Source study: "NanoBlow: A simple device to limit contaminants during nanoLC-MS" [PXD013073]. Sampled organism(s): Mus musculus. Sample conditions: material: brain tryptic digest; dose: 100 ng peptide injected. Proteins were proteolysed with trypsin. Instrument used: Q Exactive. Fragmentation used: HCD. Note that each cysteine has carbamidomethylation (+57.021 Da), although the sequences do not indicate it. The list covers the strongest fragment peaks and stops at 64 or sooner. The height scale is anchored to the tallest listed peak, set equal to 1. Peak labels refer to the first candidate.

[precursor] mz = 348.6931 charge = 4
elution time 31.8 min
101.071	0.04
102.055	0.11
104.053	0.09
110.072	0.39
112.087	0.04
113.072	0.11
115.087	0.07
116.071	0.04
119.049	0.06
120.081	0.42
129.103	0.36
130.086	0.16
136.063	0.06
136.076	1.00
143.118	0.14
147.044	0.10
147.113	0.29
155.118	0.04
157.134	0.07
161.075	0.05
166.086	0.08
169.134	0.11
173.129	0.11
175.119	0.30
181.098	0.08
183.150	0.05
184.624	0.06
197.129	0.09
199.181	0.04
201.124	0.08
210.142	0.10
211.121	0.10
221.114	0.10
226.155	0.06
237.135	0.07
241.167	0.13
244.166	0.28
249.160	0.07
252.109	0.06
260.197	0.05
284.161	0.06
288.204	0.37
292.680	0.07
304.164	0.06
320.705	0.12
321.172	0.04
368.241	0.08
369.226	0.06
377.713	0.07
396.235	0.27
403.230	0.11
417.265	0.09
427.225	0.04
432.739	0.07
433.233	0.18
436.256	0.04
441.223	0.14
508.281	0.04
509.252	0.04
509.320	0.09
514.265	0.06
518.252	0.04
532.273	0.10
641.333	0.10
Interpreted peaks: y1 +K at 147.113, y2 +P at 244.166, y6++ at 320.705, b9++ at 518.252, y1-H2O at 129.103, y1-NH3 at 130.086, y2-H2O at 226.155, b9-H2O++ at 509.252, int. PVS at 284.161, Imm-H at 110.072, Imm-Y at 136.076
Candidate: LNHSYHPVSLPK (fairly confident, 90%)
Elemental formula: C64H98N18O17 | Precursor error: +5.4 ppm | Intensity explained: 35% | Backbone bonds with an ion: 4 of 11 | Protein: Ubiquitin carboxyl-terminal hydrolase CYLD (Cyld, Q80TQ2) | Neutral mass: 1390.743 Da | Residues whose order the peaks leave open: L1-H6, P7-S9